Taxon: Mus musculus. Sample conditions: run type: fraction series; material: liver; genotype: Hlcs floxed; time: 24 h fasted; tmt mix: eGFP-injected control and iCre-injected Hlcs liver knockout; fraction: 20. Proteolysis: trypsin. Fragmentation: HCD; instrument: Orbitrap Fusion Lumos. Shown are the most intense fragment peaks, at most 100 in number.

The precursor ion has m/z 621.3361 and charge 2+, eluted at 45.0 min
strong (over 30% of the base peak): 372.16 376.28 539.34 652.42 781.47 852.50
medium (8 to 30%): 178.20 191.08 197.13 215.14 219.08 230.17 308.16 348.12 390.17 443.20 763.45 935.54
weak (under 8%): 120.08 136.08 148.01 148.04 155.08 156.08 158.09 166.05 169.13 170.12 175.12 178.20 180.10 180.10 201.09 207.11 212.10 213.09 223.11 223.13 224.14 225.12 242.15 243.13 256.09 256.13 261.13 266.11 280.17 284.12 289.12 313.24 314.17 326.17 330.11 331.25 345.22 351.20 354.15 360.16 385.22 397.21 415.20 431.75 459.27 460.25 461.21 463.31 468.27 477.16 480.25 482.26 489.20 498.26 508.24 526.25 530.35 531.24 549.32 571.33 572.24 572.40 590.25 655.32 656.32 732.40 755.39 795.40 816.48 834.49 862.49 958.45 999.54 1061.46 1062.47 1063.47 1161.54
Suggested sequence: EIM[+15.9949]AEIYK[+229.1629]
Confidence in the match: 99%
Modified residues: oxidation on M3 and a TMT 6/10/11-plex tag on K8
Formula: C53[13C]4H93N10[15N]O17S
Mass error: +0.0 ppm
Matched intensity: 79%
Bonds covered: 6 of 7
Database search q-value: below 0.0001
Source protein: Cathepsin B (Ctsb, P10605)
Residues: 238-245
Peak labels:
376.28  y1
539.34  y2
652.42  y3
781.47  y4
852.50  y5
999.54  y6
243.13  b2
390.17  b3
461.21  b4
590.25  b5
763.45  y4-H2O
834.49  y5-H2O
935.54  y6-CH4SO
225.12  b2-H2O
326.17  b3-CH4SO
372.16  b3-H2O
397.21  b4-CH4SO
443.20  b4-H2O
526.25  b5-CH4SO
572.24  b5-H2O
215.14  a2
191.08  int M[+15.9949]A-CO
201.09  int AE
219.08  int M[+15.9949]A
261.13  int IM[+15.9949]
314.17  int AEI
330.11  int M[+15.9949]AE-H2O
348.12  int M[+15.9949]AE
136.08  imm Y
230.17  tag ion